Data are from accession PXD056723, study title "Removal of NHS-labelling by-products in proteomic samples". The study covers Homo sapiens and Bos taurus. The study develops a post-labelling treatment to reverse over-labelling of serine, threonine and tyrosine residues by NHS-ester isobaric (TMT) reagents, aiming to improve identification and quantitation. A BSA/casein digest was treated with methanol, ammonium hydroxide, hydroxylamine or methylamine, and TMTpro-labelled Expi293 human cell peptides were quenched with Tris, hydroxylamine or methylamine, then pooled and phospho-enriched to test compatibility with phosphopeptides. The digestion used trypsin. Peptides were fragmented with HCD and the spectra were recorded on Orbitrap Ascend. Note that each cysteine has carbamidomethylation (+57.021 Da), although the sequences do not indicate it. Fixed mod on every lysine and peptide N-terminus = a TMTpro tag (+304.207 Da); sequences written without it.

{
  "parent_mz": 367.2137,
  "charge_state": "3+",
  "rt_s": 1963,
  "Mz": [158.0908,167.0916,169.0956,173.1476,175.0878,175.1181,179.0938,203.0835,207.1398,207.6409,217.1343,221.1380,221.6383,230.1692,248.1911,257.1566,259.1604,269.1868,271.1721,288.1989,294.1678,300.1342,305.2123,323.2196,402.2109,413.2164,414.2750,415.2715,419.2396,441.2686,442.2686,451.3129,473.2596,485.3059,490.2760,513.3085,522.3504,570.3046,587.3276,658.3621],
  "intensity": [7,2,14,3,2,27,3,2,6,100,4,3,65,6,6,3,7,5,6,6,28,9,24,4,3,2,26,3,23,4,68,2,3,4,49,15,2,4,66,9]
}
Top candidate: HAPAMLR
Conf.: confident, 99%
Mods: only the fixed ones
Chemical formula: C42[13C]7H83N13[15N]2O11S
Cleavages seen: 6 of 6
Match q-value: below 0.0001
Taxon: Homo sapiens
Observed mass: 1098.619 Da
Order not shown by the fragments: none
Explained peaks:
y(1)-NH3	158.0908
internal AP	169.0956
internal AM-CO	175.0878
y(1)	175.1181
internal AM	203.0835
b(1)++	221.6383
b(2)++	257.1566
y(2)-NH3	271.1721
y(2)	288.1989
y(5)++	294.1678
internal PAM	300.1342
whole tag	305.2123
y(3)-NH3	402.2109
internal PAML	413.2164
a(1)	414.2750
y(3)	419.2396
b(1)	442.2686
a(2)	485.3059
y(4)	490.2760
b(2)	513.3085
y(5)-NH3	570.3046
y(5)	587.3276
y(6)	658.3621